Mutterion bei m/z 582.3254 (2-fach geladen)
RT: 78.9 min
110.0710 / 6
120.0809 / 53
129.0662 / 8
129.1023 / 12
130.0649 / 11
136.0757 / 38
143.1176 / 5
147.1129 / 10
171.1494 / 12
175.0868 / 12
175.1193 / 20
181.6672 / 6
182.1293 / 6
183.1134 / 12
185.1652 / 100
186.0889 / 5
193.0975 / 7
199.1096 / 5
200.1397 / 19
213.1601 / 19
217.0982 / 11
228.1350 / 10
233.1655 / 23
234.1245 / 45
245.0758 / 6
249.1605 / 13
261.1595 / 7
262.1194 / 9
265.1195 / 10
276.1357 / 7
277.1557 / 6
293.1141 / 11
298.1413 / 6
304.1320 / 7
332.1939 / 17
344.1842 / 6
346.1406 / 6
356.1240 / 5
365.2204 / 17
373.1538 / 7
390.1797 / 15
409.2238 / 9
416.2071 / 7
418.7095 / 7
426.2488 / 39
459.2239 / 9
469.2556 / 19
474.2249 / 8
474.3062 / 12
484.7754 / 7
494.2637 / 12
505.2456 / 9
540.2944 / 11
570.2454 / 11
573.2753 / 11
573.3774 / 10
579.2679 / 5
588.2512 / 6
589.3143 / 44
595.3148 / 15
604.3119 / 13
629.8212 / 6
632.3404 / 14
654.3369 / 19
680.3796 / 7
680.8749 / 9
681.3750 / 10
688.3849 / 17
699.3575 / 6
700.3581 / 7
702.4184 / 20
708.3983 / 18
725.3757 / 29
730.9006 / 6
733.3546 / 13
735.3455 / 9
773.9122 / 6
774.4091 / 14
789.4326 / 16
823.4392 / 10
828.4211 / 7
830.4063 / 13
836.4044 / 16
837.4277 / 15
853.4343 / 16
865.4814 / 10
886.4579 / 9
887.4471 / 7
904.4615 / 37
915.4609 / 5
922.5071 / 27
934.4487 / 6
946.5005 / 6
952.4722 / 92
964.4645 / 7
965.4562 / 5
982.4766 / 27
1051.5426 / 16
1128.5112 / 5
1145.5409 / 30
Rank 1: AGLGYEVIVSR [fairly high, 90%]
Modified residues: none
Error: +1.4 ppm
Share of listed intensity explained: 11%
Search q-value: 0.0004
Source protein: Uncharacterized protein Rv3778c (Rv3778c, P9WQ67)
Protein positions: 102-112
Organism: Mycobacterium tuberculosis
Order taken from the database: A1-G2, I8-S10
Identified fragments: y1 175.1193, y4 474.3062, y5 573.3774, y6 702.4184, y7 865.4814, y8 922.5071, b2 129.0662, b6-H2O 573.2753, immonium Y 136.0757
Another precursor seems to contribute: NFQVIYEQANAHGQK (3+), giving y1 147.1129, b2 262.1194, y3 332.1939, b3 390.1797, y4 469.2556, y5 540.2944, y6 654.3369, y7 725.3757, y8 853.4343, y9 982.4766, y10 1145.5409

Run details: The sample originates from Mycobacterium tuberculosis H37Rv. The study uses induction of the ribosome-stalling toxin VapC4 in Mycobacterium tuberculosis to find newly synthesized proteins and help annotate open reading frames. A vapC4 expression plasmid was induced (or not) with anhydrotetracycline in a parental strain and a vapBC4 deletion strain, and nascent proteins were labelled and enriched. Protease used: trypsin. MS instrument: Orbitrap Eclipse.